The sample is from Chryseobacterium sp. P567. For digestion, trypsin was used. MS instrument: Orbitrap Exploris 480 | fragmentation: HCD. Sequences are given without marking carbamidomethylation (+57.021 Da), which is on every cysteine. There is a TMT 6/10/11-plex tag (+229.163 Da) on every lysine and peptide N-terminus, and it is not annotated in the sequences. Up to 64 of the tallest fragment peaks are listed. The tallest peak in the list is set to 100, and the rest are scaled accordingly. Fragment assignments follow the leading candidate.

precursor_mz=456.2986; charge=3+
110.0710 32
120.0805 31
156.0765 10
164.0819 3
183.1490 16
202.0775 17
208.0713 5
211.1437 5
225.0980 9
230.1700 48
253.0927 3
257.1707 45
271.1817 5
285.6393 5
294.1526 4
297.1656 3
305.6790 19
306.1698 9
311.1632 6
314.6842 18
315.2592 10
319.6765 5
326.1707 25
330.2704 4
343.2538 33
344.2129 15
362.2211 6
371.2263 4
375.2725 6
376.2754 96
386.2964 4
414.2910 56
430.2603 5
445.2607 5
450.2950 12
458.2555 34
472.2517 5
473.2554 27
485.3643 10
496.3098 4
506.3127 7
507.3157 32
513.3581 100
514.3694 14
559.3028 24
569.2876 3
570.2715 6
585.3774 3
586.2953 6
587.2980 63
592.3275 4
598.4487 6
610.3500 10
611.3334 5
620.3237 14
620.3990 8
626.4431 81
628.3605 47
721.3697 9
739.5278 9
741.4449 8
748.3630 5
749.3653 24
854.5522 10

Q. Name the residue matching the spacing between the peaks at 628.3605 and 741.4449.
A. The spacing of 113.0844 matches leucine or isoleucine (L/I), whose residue mass is 113.0841.

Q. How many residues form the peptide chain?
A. Length: 8 residues.

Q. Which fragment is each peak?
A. [(513.3581, "b3"), (376.2754, "y1"), (626.4431, "b4"), (414.2910, "b2"), (230.1700, "cleaved tag"), (628.3605, "y3"), (257.1707, "y2(2+)"), (343.2538, "b1"), (110.0710, "immonium H"), (314.6842, "y3(2+)"), (450.2950, "precursor-18(3+)"), (315.2592, "a1"), (610.3500, "y3-18"), (485.3643, "a3"), (854.5522, "b6"), (306.1698, "y3-17(2+)"), (225.0980, "internal N(+0.98)H-28"), (739.5278, "b5"), (741.4449, "y4"), (598.4487, "a4"), (611.3334, "y3-17"), (371.2263, "y4(2+)"), (496.3098, "b7(2+)"), (386.2964, "a2"), (253.0927, "internal N(+0.98)H")]

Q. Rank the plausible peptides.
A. {"IAVIIN(+0.98)HK": "99%"}

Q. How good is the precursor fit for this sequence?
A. Error in ppm: -0.7 (calculated m/z 456.2989).